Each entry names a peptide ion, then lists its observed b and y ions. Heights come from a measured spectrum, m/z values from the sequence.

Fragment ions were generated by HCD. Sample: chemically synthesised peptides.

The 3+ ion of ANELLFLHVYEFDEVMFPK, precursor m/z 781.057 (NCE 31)
147.113 14 = y1
186.087 47 = b2
244.166 100 = y2
315.130 34 = b3
391.234 23 = y3
428.214 10 = b4
522.274 12 = y4
541.298 4 = b5
621.343 9 = y5
750.385 12 = y6
770.861 26 = y12++
827.403 7 = y13++
865.412 11 = y7
900.937 12 = y14++
957.479 21 = y15++
1012.481 11 = y8
1014.021 10 = y16++
1037.578 4 = b9
1078.542 8 = y17++
1141.523 15 = y9
1304.587 40 = y10
1403.655 21 = y11
1540.714 9 = y12

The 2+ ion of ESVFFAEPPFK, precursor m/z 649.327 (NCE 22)
147.113 6 = y1
217.082 14 = b2
294.181 2 = y2
316.150 35 = b3
391.234 4 = y3
418.221 7 = y7++
463.219 19 = b4
488.287 100 = y4
491.755 24 = y8++
541.289 10 = y9++
610.287 6 = b5
617.329 34 = y5
681.324 4 = b6
688.366 93 = y6
810.367 8 = b7
835.435 84 = y7
982.503 56 = y8
1081.572 6 = y9
1151.541 2 = b10

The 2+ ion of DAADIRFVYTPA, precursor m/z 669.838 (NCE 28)
187.071 5 = b2
187.108 100 = y2
258.108 2 = b3
288.155 13 = y3
373.135 3 = b4
576.788 4 = b10++
642.321 4 = b6
789.389 2 = b7
853.457 2 = y7
888.457 11 = b8
1051.521 14 = b9
1081.568 2 = y9
1152.568 44 = b10

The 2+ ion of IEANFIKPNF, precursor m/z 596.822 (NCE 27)
166.086 8 = y1
243.134 100 = b2
280.129 4 = y2
314.171 18 = b3
377.182 45 = y3
428.214 9 = b4
440.240 2 = y7++
475.758 1 = y8++
505.277 46 = y4
575.282 16 = b5
618.361 40 = y5
688.366 4 = b6
765.429 28 = y6
816.461 1 = b7
879.472 28 = y7
950.509 84 = y8
1027.557 1 = b9
1079.552 20 = y9

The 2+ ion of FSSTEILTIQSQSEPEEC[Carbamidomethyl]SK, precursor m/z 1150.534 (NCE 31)
147.113 2 = y1
235.108 3 = b2
394.175 21 = y3
523.218 14 = y4
552.230 11 = b5
665.314 5 = b6
749.313 100 = y6
878.356 5 = y7
965.388 22 = y8
1093.447 3 = y9
1180.479 33 = y10
1308.537 25 = y11
1421.621 18 = y12
1522.669 24 = y13
1635.753 16 = y14

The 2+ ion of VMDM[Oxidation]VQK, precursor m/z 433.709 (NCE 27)
147.113 82 = y1
231.116 14 = b2
275.171 15 = y2
346.143 6 = b3
374.240 5 = y3
521.275 16 = y4
636.302 100 = y5
767.343 92 = y6

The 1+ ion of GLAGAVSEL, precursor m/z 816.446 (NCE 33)
132.102 2 = y1
171.113 19 = b2
242.150 17 = b3
261.145 8 = y2
299.171 54 = b4
348.177 19 = y3
370.208 100 = b5
447.245 6 = y4
469.277 21 = b6
518.282 1 = y5
556.309 6 = b7
646.341 1 = y7
685.352 2 = b8

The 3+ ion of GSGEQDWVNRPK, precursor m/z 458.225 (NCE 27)
145.061 17 = b2
244.166 5 = y2
257.658 1 = y4++
307.193 3 = y5++
400.232 5 = y6++
457.746 7 = y7++
514.310 22 = y4
521.775 20 = y8++
586.296 13 = y9++
613.378 15 = y5
614.807 100 = y10++
658.323 3 = y11++
799.457 6 = y6
914.484 4 = y7